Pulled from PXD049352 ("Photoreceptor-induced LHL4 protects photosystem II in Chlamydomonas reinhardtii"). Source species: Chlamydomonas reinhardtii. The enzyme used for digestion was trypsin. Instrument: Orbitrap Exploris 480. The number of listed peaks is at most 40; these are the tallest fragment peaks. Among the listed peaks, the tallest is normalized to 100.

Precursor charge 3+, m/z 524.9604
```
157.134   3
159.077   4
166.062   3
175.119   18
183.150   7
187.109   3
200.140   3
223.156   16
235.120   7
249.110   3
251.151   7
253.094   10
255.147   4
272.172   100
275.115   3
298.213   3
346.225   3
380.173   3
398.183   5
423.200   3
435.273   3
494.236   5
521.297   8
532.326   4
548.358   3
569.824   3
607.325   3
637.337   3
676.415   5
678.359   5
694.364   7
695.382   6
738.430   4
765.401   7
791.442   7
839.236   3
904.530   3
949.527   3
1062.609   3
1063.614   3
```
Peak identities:
y1 +R: 175.119
y2 +P: 272.172
y5 +LHD: 637.337
y6 +G: 694.364
y7 +A: 765.401
y9 +AI: 949.527
y10 +L: 1062.609
b3 +YPH: 398.183
b6 +ILA: 695.382
y2-NH3: 255.147
b3-H2O: 380.173
int(HI-CO): 223.156
int(PH): 235.120
int(HI): 251.151
int(HD): 253.094
int(ILA): 298.213
int(GLHD): 423.200
int(HILA): 435.273
int(PHILA): 532.326
y10 isotope: 1063.614
Candidate peptides:
  YPHILAIAGLHDPR - 99%
Calculated mass: 1571.8572 Da
Precursor mass error: +1.3 ppm
Bond coverage: 9 of 13
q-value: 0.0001
Organism: Chlamydomonas reinhardtii
Observed mass: 1571.859 Da
Order not shown by the fragments: Y1-H3, L10-D12